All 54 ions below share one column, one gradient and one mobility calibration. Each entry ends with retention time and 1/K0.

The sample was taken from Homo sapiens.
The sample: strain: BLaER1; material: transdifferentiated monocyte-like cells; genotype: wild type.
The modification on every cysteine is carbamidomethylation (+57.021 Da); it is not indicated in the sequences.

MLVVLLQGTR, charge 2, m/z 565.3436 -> 1/K0 0.876, RT 66.0 min
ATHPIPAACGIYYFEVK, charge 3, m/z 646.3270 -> 1/K0 0.880, RT 65.7 min
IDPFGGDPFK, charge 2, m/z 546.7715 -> 1/K0 0.833, RT 67.6 min
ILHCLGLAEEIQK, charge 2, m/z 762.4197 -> 1/K0 1.027, RT 49.2 min
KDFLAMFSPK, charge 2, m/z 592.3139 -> 1/K0 0.929, RT 66.9 min
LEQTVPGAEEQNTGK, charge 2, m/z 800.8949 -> 1/K0 0.997, RT 17.4 min
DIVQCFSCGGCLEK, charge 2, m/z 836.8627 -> 1/K0 1.040, RT 59.6 min
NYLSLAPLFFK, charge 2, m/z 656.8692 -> 1/K0 0.941, RT 87.8 min
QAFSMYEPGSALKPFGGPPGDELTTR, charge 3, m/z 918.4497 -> 1/K0 0.976, RT 75.0 min
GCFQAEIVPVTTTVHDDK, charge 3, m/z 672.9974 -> 1/K0 0.944, RT 52.8 min
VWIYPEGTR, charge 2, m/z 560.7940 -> 1/K0 0.871, RT 45.4 min
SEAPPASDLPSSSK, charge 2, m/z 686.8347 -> 1/K0 0.935, RT 19.2 min
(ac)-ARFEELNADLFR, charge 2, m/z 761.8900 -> 1/K0 1.029, RT 70.9 min
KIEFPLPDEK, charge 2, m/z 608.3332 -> 1/K0 0.897, RT 46.8 min
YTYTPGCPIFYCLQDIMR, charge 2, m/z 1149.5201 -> 1/K0 1.253, RT 89.8 min
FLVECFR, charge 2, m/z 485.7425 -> 1/K0 0.815, RT 54.6 min
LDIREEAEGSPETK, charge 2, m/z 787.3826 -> 1/K0 0.997, RT 25.1 min
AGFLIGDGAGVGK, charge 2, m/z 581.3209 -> 1/K0 0.894, RT 51.5 min
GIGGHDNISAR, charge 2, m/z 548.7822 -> 1/K0 0.883, RT 7.9 min
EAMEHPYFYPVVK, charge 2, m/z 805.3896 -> 1/K0 1.050, RT 53.1 min
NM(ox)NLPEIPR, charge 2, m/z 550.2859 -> 1/K0 0.866, RT 37.8 min
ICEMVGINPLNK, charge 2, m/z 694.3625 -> 1/K0 0.964, RT 57.7 min
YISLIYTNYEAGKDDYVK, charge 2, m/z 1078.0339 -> 1/K0 1.278, RT 64.5 min
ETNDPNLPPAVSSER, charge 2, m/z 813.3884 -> 1/K0 1.012, RT 30.7 min
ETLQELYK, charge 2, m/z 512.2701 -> 1/K0 0.856, RT 35.5 min
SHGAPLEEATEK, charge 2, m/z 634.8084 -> 1/K0 0.884, RT 8.7 min
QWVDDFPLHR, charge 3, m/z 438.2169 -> 1/K0 0.747, RT 58.2 min
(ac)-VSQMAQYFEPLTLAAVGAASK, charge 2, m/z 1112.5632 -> 1/K0 1.235, RT 93.1 min
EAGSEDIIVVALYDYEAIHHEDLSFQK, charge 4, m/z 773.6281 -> 1/K0 0.970, RT 88.9 min
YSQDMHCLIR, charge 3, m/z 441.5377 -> 1/K0 0.768, RT 27.7 min
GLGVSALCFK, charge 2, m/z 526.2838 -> 1/K0 0.853, RT 60.2 min
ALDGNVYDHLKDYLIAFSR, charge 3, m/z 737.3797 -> 1/K0 0.943, RT 86.9 min
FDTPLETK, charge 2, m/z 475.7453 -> 1/K0 0.812, RT 31.4 min
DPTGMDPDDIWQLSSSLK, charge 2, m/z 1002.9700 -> 1/K0 1.156, RT 86.7 min
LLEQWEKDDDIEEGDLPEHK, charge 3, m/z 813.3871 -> 1/K0 0.995, RT 55.5 min
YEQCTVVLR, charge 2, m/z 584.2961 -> 1/K0 0.903, RT 26.6 min
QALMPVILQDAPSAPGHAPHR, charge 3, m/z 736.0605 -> 1/K0 0.937, RT 58.8 min
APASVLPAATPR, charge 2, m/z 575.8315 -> 1/K0 0.885, RT 31.9 min
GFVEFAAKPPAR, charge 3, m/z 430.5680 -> 1/K0 0.760, RT 38.5 min
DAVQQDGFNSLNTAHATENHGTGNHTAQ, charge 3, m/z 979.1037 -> 1/K0 1.051, RT 28.7 min
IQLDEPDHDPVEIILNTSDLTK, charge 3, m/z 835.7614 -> 1/K0 0.959, RT 84.5 min
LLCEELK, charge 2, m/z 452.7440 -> 1/K0 0.804, RT 27.2 min
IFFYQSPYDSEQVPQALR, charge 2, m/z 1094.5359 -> 1/K0 1.190, RT 77.2 min
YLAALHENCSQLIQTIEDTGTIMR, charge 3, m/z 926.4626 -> 1/K0 1.012, RT 84.6 min
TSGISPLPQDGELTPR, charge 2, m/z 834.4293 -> 1/K0 1.044, RT 53.4 min
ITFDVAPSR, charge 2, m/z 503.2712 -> 1/K0 0.841, RT 41.7 min
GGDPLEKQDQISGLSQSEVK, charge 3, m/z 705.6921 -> 1/K0 0.877, RT 41.7 min
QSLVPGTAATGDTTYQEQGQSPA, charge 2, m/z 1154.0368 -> 1/K0 1.204, RT 52.6 min
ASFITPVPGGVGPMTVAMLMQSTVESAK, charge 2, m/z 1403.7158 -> 1/K0 1.456, RT 95.1 min
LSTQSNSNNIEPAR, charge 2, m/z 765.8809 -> 1/K0 0.977, RT 13.8 min
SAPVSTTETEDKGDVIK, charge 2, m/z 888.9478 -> 1/K0 1.144, RT 19.9 min
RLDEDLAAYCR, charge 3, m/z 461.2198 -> 1/K0 0.762, RT 34.3 min
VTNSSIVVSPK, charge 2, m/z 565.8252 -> 1/K0 0.908, RT 19.5 min
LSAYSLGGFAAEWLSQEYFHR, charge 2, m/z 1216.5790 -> 1/K0 1.462, RT 91.5 min